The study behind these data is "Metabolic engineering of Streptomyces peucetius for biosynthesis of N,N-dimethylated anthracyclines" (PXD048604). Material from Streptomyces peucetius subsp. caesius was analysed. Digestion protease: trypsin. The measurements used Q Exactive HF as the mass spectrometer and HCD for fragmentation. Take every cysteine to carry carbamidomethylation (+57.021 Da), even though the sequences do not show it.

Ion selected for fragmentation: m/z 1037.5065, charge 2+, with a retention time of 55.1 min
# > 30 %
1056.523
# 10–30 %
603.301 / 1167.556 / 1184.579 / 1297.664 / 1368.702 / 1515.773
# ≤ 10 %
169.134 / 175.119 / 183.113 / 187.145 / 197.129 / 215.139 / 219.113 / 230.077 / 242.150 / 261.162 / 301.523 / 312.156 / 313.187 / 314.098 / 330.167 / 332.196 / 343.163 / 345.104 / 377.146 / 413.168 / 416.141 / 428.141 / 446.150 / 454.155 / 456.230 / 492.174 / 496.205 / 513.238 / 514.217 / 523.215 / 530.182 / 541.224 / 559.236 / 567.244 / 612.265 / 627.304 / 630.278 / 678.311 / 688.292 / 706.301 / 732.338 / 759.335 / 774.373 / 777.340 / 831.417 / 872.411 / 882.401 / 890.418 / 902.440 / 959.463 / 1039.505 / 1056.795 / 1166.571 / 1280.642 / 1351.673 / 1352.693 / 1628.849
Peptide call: GGDDTLFALQPGAVEFGSHR (0.99)
Mass error: +3.3 ppm
Share of listed intensity explained: 86%
Cleavages seen: 15 of 19
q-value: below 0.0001
Source protein: Large ribosomal subunit protein bL27 (rpmA, A0ABY6I7Z9)
Protein positions: 54-73
Protein's organism: Streptomyces peucetius
Precursor neutral mass: 2072.998 Da
Stretches of unproven order: G1-D3, G17-H19
Peak identities:
* 175.12 = y1
* 187.15 = int TL-CO
* 197.13 = int TL-H2O
* 215.14 = int TL
* 219.11 = int FA
* 230.08 = b3
* 242.15 = int LQ
* 261.16 = int LF
* 312.16 = int DTL-H2O
* 313.19 = int ALQ
* 330.17 = int DTL
* 332.20 = int LFA
* 345.10 = b4
* 428.14 = b5-H2O
* 446.15 = b5
* 456.23 = y4
* 541.22 = b6-H2O
* 559.24 = b6
* 603.30 = y5
* 678.31 = a7
* 688.29 = b7-H2O
* 706.30 = b7
* 732.34 = y6
* 759.34 = b8-H2O
* 777.34 = b8
* 831.42 = y7
* 872.41 = b9-H2O
* 890.42 = b9
* 902.44 = y8
* 959.46 = y9
* 1039.51 = y10-NH3
* 1056.52 = y10
* 1166.57 = y11-H2O
* 1167.56 = y11-NH3
* 1184.58 = y11
* 1280.64 = y12-NH3
* 1297.66 = y12
* 1351.67 = y13-NH3
* 1368.70 = y13
* 1515.77 = y14
* 1628.85 = y15